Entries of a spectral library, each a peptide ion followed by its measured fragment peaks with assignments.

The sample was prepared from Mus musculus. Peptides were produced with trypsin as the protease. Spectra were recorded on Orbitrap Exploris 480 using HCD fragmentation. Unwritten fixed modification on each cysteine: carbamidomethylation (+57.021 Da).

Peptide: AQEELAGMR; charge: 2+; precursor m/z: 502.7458
```text
120.081	3
127.086	2
129.102	3
130.086	2
155.082	9
158.092	1 y1-NH3
166.050	6
172.108	4 a2
173.092	1
175.121	8 y1
183.077	28 b2-NH3
185.092	6
200.103	42 b2
203.101	1
215.139	1
240.097	2 internal QE-H2O
241.084	4 internal EE-H2O
256.129	1
258.109	2 internal QE
259.093	2 internal EE
284.124	1
288.203	5
289.132	2 y2-NH3
302.149	3
312.120	3 b3-NH3
329.146	6 b3
343.209	1
346.153	2 y3-NH3
354.167	3 internal EEL-H2O
363.181	14 y3
370.124	3
372.174	1 internal EEL
381.177	2
411.891	1
417.195	1 y4-NH3
434.219	26 y4
458.226	11 y8-H2O++
467.228	1 y8++
476.714	2
485.230	2
485.719	3
530.277	1 y5-NH3
540.297	2
547.302	22 y5
557.303	3
568.808	3
617.333	5
630.285	3
631.288	3
652.851	2
658.334	2 y6-H2O
676.345	33 y6
701.322	2
702.327	5
787.378	8 y7-H2O
788.370	4
805.388	100 y7
849.400	2
853.494	4
854.478	1
876.458	1
898.413	2
916.420	21 y8-NH3
946.469	2
```
Assignment confidence: confident

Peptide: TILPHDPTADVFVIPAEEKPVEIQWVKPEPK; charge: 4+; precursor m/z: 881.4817
```text
111.395	5
111.450	6
111.506	3
120.081	25 Imm-F
129.102	4 y1-H2O
187.144	6 a2
215.139	7 b2
244.166	9 y2
247.144	3 internal VF
298.139	3 internal PAE
427.183	7 internal PAEE
470.261	9 y4
531.267	10 b10++
554.300	3
555.278	11 internal PAEEK
566.804	5
571.797	5 b11-H2O++
580.801	16 b11++
588.788	3
597.796	3
598.369	4
638.323	4
640.338	4
645.330	6 b12-H2O++
654.336	16 b12++
664.292	2
668.700	24 y17+++
677.364	3 b6
694.862	3 b13-H2O++
697.426	3 y6
703.869	5 b13++
706.395	5 y18+++
725.408	3 y12++
734.312	3
789.460	3 y13++
833.381	3
853.977	3 y14++
883.095	3
883.503	5 y7
918.503	3 y15++
946.481	3
948.806	3
954.017	4 y16++
980.468	3
986.503	4
993.537	5
1002.545	100 y17++
1011.562	3 y8
1059.092	16 y18++
1061.528	12 b10
1079.516	3
1107.594	5
1108.628	8 y19++
1121.582	3
1160.595	20 b11
1182.155	5 y20++
1192.606	3
1307.665	17 b12
1406.735	15 b13
1449.813	17 y12
1519.818	8 b14
1521.806	4
1534.818	3
1535.833	3
```
Assignment confidence: confident

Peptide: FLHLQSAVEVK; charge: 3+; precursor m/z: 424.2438
```text
110.071	33 Imm-H
115.087	12
120.081	100 Imm-F
129.102	22 y1-H2O
130.086	14 y1-NH3
131.082	4
143.118	6 internal AV-CO
147.113	32 y1
166.061	6
171.113	4 internal AV
175.119	4
201.124	8 internal VE-CO
221.129	6
223.155	7 internal LH-CO
228.170	5 y2-H2O
229.119	13 internal VE
233.165	7 a2
234.124	5
237.650	5 y4++
244.167	4
246.181	40 y2
251.151	27 internal LH
264.668	17
300.156	4 internal AVE
306.188	7
310.104	6
320.185	5 b5++
334.675	4
341.190	7
357.214	20 y3-H2O
364.237	7 internal LHL
375.224	17 y3
376.222	5
376.713	5
385.219	5
387.188	5 internal SAVE
396.881	5
398.219	28 b3
445.904	4
474.292	34 y4
483.311	4 a4
492.292	4 internal LHLQ
505.786	15 y9++
511.305	9 b4
531.289	4
545.330	17 y5
553.822	4
554.319	4
562.330	11 y10++
594.816	6
632.361	20 y6
639.361	7 b5
668.350	9
708.382	8 b6-H2O
726.394	10 b6
734.340	5
743.392	7 y7-NH3
760.418	5 y7
767.417	4
779.419	5 b7-H2O
780.412	8 b7-NH3
797.428	7 b7
838.467	4
873.501	10 y8
```
Assignment confidence: confident